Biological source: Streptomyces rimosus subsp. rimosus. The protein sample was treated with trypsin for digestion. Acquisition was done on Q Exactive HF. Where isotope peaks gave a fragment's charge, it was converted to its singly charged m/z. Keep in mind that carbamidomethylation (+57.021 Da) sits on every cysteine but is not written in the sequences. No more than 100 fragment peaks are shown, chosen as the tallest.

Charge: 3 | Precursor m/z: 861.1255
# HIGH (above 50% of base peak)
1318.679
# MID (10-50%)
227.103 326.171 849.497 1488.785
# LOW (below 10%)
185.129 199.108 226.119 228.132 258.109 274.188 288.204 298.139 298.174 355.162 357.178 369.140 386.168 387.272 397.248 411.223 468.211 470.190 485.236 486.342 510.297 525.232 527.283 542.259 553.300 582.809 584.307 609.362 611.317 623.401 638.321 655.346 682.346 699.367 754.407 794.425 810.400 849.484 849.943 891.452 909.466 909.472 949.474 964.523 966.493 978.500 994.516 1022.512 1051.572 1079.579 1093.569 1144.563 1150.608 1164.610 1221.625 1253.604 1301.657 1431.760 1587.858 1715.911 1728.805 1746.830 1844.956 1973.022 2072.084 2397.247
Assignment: LAPEVVQEQVGLPGAEDPEHVVLR
Confidence in the match: confident
Next best: none in contention
Mods: none
Elemental formula: C114H185N31O37
Calculated monoisotopic mass: 2580.3548 Da
Matched intensity: 76%
From protein: Ribosomal RNA small subunit methyltransferase C (rsmC, A0ABY3Z1P8)
Order taken from the database: L1-A2, P3-E4, V10-G11, A15-E16, P18-E19, L23-R24
Interpreted peaks:
mz,ion
288.20,y2
387.27,y3
486.34,y4
623.40,y5
849.50,y7
964.52,y8
1164.61,y10
582.81,y10^2
1221.63,y11
611.32,y11^2
1318.68,y12
1431.76,y13
1587.86,y15
794.43,y15^2
1715.91,y16
1844.96,y17
1973.02,y18
2072.08,y19
2397.25,y22
185.13,b2
411.22,b4
510.30,b5
609.36,b6
994.52,b9
1150.61,b11
1301.66,y12-NH3
849.94,y16-NH3^2
978.50,y18-NH3^2
199.11,int PE-CO
226.12,int PGA
227.10,int PE
258.11,int QE
298.14,int APE
326.17,int PEV
355.16,int PGAE
357.18,int VQE
386.17,int QEQ
470.19,int PGAED
485.24,int VQEQ
553.30,int PEVVQ
682.35,int PEVVQE